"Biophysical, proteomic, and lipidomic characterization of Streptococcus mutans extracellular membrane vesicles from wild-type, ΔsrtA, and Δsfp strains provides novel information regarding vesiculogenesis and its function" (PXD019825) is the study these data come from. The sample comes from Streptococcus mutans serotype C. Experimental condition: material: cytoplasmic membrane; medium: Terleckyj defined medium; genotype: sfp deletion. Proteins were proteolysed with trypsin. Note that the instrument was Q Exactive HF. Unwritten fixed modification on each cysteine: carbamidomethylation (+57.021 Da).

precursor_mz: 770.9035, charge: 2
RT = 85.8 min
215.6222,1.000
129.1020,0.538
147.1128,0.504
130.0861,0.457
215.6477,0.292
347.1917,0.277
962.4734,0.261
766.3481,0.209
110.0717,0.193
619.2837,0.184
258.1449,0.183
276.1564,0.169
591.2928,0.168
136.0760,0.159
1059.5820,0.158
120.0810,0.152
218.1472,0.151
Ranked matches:
1. (pyro)-QLQEHFLTTLAEK - 0.99
PTMs: cyclisation to pyroglutamate on the N-terminus
Theoretical neutral mass: 1539.7933 Da
Explained intensity: 65%
Cleavages seen: 6 of 12
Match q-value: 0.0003
Protein's organism: Streptococcus mutans
Neutral mass: 1539.792 Da
Identified fragments: y1-18 at 129.1020, y1 at 147.1128, y1-17 at 130.0861, y3 at 347.1917, b8-18 at 962.4734, b6 at 766.3481, Imm-H at 110.0717, b5 at 619.2837, y2-18 at 258.1449, y2 at 276.1564, y9 at 1059.5820, Imm-F at 120.0810